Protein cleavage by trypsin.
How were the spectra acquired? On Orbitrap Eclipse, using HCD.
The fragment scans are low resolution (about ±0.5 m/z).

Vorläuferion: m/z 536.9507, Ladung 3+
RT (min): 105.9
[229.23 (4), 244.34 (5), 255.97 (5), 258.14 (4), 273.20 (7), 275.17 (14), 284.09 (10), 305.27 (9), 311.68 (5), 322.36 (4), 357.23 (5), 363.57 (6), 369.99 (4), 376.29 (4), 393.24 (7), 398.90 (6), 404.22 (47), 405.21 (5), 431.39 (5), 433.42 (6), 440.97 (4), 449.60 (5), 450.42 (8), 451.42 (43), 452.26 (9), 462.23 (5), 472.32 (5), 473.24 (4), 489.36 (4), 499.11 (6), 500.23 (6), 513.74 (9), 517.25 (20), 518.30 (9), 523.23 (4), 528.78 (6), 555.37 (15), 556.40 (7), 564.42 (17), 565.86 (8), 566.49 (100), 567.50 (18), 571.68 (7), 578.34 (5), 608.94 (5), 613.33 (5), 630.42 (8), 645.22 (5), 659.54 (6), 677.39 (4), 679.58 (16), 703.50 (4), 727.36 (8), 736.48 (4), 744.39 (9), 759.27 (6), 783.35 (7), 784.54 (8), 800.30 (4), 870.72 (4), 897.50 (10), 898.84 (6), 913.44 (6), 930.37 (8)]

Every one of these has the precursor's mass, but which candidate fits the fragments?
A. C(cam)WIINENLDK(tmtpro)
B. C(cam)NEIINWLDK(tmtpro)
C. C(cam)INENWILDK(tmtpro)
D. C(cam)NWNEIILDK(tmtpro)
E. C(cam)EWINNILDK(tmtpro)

The peptide is C(cam)NEIINWLDK(tmtpro) (B). Matched b and y ions stand at 7 for A, 11 for B, 7 for C, 7 for D and 7 for E.

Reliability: secure
Ions assigned:
451.42	y1 +K(tmtpro)
566.49	y2 +D
284.09	y2++
679.58	y3 +L
275.17	b2 +C(cam)N
404.22	b3 +E
517.25	b4 +I
630.42	b5 +I
744.39	b6 +N
258.14	b2-NH3
727.36	b6-NH3
376.29	a3
405.21	b3 M+1
452.26	y1 M+1
518.30	b4 M+1
567.50	y2 M+1